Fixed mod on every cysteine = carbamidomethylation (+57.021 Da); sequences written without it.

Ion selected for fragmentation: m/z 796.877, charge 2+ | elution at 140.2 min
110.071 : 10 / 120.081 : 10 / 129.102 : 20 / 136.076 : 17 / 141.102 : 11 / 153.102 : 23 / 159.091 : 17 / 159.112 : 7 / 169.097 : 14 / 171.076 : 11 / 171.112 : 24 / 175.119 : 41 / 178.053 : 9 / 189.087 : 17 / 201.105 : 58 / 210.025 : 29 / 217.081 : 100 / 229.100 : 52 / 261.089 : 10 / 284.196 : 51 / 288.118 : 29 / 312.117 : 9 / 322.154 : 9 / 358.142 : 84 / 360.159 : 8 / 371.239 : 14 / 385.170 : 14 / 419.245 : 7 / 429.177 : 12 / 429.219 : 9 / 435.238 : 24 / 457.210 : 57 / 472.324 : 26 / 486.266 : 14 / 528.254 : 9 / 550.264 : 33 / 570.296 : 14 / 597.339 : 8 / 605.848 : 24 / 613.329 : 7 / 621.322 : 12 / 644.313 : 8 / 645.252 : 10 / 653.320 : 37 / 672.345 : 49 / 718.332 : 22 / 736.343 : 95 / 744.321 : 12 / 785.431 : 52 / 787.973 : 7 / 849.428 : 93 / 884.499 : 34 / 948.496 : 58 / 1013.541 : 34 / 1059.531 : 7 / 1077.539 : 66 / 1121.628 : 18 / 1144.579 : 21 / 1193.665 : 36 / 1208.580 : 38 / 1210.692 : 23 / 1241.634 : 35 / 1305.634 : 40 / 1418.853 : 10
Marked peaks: b2 at 217.081 | y5 at 736.343 | y6 at 849.428 | internal-PME at 358.142 | y8 at 1077.539 | y7 at 948.496 | internal-PM-CO at 201.105 | internal-PMEV at 457.210 | y6-CH4SO at 785.431 | internal-PM at 229.100 | y5-CH4SO at 672.345 | y1 at 175.119 | y10 at 1305.634 | y9 at 1208.580 | y10^2 at 653.320 | y10-CH4SO at 1241.634 | y7-CH4SO at 884.499 | y8-CH4SO at 1013.541 | y4 at 550.264 | b3 at 288.118 | y3 at 435.238 | y5-H2O at 718.332 | y9-CH4SO at 1144.579 | a2 at 189.087 | Imm-W at 159.091 | b4 at 385.170 | y3-CH4SO at 371.239 | internal-AP at 169.097 | y4-CH4SO at 486.266 | internal-PMEVI at 570.296 | b7 at 744.321 | internal-APME at 429.177 | y10-CH4SO^2 at 621.322 | internal-AP-CO at 141.102 | internal-ME at 261.089 | b6 at 645.252 | y2 at 322.154 | internal-MEV at 360.159 | y10-H2O^2 at 644.313 | y8-H2O at 1059.531
Candidate: TDAPMEVIWDIM(+15.99)R - 0.99
Elemental formula: C69H109N17O22S2
Calculated monoisotopic mass: 1591.7375 Da
Explained intensity: 77%
Bonds covered: 11 of 12
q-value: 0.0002
Residues whose order the peaks leave open: T1-D2

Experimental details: The digestion used trypsin. The data come from Q Exactive.